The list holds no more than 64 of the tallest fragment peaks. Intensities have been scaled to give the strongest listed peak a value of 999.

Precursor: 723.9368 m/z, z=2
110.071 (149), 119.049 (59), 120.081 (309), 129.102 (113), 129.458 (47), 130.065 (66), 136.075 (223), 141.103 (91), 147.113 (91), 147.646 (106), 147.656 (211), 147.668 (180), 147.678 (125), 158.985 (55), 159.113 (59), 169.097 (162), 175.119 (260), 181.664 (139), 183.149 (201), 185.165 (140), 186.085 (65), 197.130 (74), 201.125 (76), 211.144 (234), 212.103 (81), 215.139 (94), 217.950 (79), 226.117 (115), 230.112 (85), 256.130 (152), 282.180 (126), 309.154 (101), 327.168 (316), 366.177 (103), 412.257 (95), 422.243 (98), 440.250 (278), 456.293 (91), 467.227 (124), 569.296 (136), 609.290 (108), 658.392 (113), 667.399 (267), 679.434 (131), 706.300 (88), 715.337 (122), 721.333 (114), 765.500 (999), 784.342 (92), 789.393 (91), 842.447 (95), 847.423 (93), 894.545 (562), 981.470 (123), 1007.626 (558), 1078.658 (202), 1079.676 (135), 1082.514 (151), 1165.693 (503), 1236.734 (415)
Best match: IPASAIEPLVLAPR 0.99
Modifications: none
Theoretical neutral mass: 1445.8606 Da
Precursor error: -1.1 ppm
Bonds covered: 9 of 13
Taxon: Mycobacterium tuberculosis
Order taken from the database: P8-V10, L11-P13
Annotation: PA-CO internal at 141.10, PA internal at 169.10, y1 at 175.12, a2 at 183.15, b2 at 211.14, ASA-H2O internal at 212.10, ASA internal at 230.11, PAS internal at 256.13, b3 at 282.18, PASA internal at 327.17, a5 at 412.26, b5-H2O at 422.24, b5 at 440.25, y4 at 456.29, PASAIE internal at 569.30, y13-H2O 2+ at 658.39, y13 2+ at 667.40, y7 at 765.50, y8 at 894.55, y9 at 1007.63, y10 at 1078.66, y11 at 1165.69, y12 at 1236.73

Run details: Source species: Mycobacterium tuberculosis H37Rv. Enzyme used for proteolysis: trypsin. Acquisition was done on Orbitrap Eclipse.